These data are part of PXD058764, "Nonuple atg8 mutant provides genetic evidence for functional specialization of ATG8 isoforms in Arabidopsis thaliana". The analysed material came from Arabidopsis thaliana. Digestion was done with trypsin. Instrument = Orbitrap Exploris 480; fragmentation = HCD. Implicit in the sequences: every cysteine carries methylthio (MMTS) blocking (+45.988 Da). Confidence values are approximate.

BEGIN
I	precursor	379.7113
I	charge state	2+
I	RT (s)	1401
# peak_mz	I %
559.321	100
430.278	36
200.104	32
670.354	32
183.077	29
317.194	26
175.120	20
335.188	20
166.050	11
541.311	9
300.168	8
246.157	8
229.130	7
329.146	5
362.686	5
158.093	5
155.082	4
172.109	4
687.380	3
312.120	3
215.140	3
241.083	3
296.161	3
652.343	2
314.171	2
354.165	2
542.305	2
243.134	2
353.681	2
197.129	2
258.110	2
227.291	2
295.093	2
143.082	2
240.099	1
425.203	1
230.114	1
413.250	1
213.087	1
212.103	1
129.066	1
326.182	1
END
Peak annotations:
175.12 → y1 +R
246.16 → y2 +A
317.19 → y3 +A
430.28 → y4 +I
559.32 → y5 +E
687.38 → y6 +Q
200.10 → b2 +AQ
329.15 → b3 +E
158.09 → y1-NH3
229.13 → y2-NH3
300.17 → y3-NH3
413.25 → y4-NH3
541.31 → y5-H2O
670.35 → y6-NH3
335.19 → y6-H2O^2
183.08 → b2-NH3
312.12 → b3-NH3
425.20 → b4-NH3
172.11 → a2
143.08 → internal AA
215.14 → internal EI-CO
230.11 → internal QE-CO
240.10 → internal QE-H2O
243.13 → internal EI
258.11 → internal QE
296.16 → internal EIA-H2O
314.17 → internal EIA
Peptide: AQEIAAR (0.99)
PTMs: none
Theoretical neutral mass: 757.4083 Da
Explained intensity: 90%
Bonds covered: 6 of 6
Neutral mass: 757.408 Da